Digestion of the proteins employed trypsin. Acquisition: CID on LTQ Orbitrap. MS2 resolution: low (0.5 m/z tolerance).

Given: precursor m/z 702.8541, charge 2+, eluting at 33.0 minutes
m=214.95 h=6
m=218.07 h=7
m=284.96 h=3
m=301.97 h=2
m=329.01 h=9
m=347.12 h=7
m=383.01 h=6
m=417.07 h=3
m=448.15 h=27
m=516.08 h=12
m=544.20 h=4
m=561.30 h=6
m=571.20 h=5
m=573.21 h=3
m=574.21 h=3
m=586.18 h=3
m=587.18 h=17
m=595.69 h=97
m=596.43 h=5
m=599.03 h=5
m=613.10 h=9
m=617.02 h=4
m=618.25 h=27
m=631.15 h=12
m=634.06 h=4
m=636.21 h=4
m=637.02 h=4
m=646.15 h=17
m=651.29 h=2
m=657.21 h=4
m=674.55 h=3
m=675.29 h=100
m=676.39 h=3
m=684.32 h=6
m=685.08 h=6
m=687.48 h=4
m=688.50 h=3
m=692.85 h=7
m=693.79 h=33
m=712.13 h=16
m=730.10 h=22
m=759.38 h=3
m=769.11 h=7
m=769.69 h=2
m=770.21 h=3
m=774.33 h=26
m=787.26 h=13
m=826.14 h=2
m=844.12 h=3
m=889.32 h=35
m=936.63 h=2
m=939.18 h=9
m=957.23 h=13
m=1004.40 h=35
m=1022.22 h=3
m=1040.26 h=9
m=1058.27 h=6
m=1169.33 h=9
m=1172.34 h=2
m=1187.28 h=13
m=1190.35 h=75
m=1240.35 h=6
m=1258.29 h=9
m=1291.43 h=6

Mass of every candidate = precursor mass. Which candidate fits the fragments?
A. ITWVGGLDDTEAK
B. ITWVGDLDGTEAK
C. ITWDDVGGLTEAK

Result: C, ITWDDVGGLTEAK. Per candidate, the matched b and y ions number 13 for A, 13 for B and 23 for C.

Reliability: secure, 99%
Fragment assignments: 214.95 -> b2, 218.07 -> y2, 329.01 -> y3-H2O or y7-H2O 2+, 347.12 -> y3, 383.01 -> b3-H2O, 448.15 -> y4, 516.08 -> b4, 544.20 -> y5-NH3, 561.30 -> y5, 595.69 -> y11 2+, 613.10 -> b5-H2O, 618.25 -> y6, 631.15 -> b5, 646.15 -> y12 2+, 657.21 -> y7-H2O, 675.29 -> y7, 676.39 -> y7 M+1, 693.79 -> precursor-H2O 2+, 712.13 -> b6-H2O, 730.10 -> b6, 774.33 -> y8, 787.26 -> b7, 844.12 -> b8, 889.32 -> y9, 957.23 -> b9, 1004.40 -> y10, 1040.26 -> b10-H2O, 1058.27 -> b10, 1169.33 -> b11-H2O, 1172.34 -> y11-H2O, 1190.35 -> y11, 1291.43 -> y12